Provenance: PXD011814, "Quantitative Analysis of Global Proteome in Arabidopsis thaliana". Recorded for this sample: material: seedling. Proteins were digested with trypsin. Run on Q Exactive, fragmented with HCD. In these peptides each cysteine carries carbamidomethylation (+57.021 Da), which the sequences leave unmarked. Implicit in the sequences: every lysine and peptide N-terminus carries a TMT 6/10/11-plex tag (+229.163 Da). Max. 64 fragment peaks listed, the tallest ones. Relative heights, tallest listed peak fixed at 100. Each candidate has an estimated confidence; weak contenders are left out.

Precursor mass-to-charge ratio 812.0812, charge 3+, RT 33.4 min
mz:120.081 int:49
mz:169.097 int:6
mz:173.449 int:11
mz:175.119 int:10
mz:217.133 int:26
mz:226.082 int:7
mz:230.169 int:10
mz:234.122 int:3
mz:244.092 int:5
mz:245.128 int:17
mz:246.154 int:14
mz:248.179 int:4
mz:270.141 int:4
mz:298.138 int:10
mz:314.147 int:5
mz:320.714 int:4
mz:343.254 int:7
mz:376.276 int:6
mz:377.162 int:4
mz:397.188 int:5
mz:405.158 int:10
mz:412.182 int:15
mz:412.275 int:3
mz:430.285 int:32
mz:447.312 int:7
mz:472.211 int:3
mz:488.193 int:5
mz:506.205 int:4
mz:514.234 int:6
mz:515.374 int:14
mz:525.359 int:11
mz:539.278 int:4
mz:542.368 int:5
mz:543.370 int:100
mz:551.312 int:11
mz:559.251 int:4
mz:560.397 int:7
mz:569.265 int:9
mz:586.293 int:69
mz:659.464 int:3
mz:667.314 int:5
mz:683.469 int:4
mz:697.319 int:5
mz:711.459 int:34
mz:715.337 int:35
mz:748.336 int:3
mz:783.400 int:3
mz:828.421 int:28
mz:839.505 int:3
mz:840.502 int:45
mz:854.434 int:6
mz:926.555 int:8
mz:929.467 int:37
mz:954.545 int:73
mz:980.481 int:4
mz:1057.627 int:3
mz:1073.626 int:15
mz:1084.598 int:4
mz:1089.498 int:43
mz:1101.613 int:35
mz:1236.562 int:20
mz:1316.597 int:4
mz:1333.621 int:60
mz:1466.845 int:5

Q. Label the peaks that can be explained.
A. {"immonium F": 120.081, "int. PA": 169.097, "y(1)": 175.119, "int. FP-CO": 217.133, "int. EN-H2O": 226.082, "cleaved tag": 230.169, "int. EN": 244.092, "int. FP": 245.128, "y(2)": 246.154, "int. PAE": 298.138, "b(1)": 343.254, "int. PFC": 405.158, "int. PAEN": 412.182, "b(2)-H2O": 412.275, "b(2)": 430.285, "y(4)-NH3": 472.211, "int. PFCT": 506.205, "a(3)": 515.374, "b(3)-H2O": 525.359, "b(3)": 543.370, "int. PAENF": 559.251, "y(5)-NH3": 569.265, "y(5)": 586.293, "y(11)++": 667.314, "a(5)": 683.469, "y(6)-H2O": 697.319, "b(5)": 711.459, "y(6)": 715.337, "int. PFCTIE": 748.336, "y(7)": 828.421, "b(6)": 840.502, "a(7)": 926.555, "y(8)": 929.467, "b(7)": 954.545, "y(9)": 1089.498, "b(8)": 1101.613, "y(10)": 1236.562, "y(11)-NH3": 1316.597, "y(11)": 1333.621}

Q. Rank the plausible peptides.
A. LSIPAENFPFCTIEPNEAR
Certainty: confident, 99%

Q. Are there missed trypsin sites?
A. No.

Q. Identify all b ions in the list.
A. b1, b2, b3, b5, b6, b7 and b8.

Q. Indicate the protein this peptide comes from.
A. Obg-like ATPase 1 (YchF1, Q9SA73), residues 47 to 65.